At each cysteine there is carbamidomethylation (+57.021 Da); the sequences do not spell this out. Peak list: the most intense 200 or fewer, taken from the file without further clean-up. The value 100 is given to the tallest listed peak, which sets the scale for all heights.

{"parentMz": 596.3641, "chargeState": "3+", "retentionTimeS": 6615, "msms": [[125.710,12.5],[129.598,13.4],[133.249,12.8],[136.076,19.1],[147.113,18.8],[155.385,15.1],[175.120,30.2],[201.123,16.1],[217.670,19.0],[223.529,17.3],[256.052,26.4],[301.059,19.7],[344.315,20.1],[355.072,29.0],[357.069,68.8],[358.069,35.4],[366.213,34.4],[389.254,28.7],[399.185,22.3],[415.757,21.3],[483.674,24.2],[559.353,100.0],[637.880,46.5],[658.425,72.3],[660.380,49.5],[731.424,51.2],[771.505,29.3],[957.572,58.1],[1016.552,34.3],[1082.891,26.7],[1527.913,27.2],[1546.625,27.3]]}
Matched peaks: 175.120: y1; 389.254: y3; 559.353: y5; 658.425: y6; 771.505: y7; 957.572: y9; 660.380: b6; 731.424: b7; 366.213: b7++; 1016.552: b10
Call: HLPVVNAVGEIVGIITR (confidence 0.99)
Mods: none
Backbone bonds with an ion: 8 of 16
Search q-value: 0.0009
Observed mass: 1786.070 Da
Residues the ladder does not order: H1-N6, G9-E10, G13-I14, I15-T16

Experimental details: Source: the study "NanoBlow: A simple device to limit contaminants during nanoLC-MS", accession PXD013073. The sample originates from Mus musculus. Conditions of this sample: material: brain tryptic digest; dose: 100 ng peptide injected. The protease used was trypsin. Spectra were recorded on Q Exactive using HCD fragmentation.